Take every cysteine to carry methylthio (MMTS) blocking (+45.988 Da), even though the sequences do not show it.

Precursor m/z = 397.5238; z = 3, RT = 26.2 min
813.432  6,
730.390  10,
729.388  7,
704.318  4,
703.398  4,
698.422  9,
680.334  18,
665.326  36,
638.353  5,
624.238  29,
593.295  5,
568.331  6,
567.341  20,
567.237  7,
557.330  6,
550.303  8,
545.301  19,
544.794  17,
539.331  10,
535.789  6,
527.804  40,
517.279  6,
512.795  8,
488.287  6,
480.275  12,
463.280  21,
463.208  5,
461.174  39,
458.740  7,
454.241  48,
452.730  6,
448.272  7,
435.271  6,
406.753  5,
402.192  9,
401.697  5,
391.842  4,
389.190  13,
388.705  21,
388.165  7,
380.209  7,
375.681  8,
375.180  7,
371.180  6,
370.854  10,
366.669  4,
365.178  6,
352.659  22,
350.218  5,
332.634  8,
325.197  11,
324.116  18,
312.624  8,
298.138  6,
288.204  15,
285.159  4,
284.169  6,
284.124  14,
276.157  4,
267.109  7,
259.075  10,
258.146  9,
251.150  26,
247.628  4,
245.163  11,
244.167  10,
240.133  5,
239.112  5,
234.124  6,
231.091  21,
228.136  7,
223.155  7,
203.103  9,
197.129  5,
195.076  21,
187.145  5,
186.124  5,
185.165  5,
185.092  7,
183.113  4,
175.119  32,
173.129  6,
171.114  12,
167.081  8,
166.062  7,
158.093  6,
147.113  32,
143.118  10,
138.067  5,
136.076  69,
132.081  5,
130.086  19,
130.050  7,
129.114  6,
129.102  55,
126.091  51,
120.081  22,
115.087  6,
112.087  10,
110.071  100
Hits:
* RPAEIYHCR (0.99)
Calculated monoisotopic mass: 1189.5485 Da
Explained intensity: 32%
Bonds covered: 6 of 8
Organism: Rattus norvegicus
Order not fixed by the main ion series: R1-A3
Fragment matches: 175.119 (y1 +R), 324.116 (y2 +C), 461.174 (y3 +H), 231.091 (y3++), 624.238 (y4 +Y), 312.624 (y4++), 325.197 (b3 +RPA), 454.241 (b4 +E), 284.169 (b5++ +I), 730.390 (b6 +Y), 158.093 (y1-NH3), 550.303 (b5-NH3), 129.114 (a1), 298.138 (int PAE), 110.071 (imm H), 112.087 (imm R-NH3), 136.076 (imm Y)

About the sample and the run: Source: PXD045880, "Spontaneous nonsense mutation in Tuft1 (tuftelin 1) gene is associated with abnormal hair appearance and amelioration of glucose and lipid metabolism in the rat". Organism of origin: Rattus norvegicus. Conditions of this sample: strain: BXH6 recombinant inbred; material: liver; genotype: Tuft1 nonsense mutant. Peptides were produced with trypsin as the protease. Acquired on Orbitrap Exploris 480 with HCD.